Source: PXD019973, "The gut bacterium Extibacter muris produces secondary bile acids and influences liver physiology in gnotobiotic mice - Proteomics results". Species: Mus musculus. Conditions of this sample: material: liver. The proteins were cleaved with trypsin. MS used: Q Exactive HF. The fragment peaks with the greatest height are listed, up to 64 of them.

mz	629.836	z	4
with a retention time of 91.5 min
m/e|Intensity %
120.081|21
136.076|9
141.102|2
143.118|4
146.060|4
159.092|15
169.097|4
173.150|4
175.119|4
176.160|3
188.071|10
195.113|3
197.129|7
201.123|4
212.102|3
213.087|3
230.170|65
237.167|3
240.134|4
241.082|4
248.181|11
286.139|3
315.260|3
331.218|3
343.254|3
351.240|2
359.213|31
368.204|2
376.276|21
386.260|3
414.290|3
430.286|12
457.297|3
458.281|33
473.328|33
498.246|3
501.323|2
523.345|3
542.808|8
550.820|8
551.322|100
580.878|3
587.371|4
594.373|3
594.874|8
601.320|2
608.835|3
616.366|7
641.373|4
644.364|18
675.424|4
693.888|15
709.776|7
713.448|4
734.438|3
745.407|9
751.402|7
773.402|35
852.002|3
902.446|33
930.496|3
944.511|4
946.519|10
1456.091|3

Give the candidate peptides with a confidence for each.
(tmt)-EVWEELDGLDPNRFNPK(tmt)
Reliability: almost certain, 99%

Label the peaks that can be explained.
- 551.32: y7^2
- 230.17: whole tag
- 773.40: b4
- 902.45: b5
- 458.28: b2
- 473.33: y2
- 359.21: b1
- 120.08: immonium F
- 376.28: y1
- 644.36: b3
- 159.09: immonium W
- 693.89: y10^2
- 430.29: a2
- 745.41: a4
- 542.81: y7-NH3^2
- 616.37: a3
- 751.40: y11^2
- 587.37: y3
- 608.84: y8^2
- 213.09: int DP
- 331.22: a1
- 212.10: int PN
- 734.44: y4
- 237.17: y2^2
- 286.14: int LDG
- 368.20: int PNR

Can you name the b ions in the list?
b1, b2, b3, b4 and b5.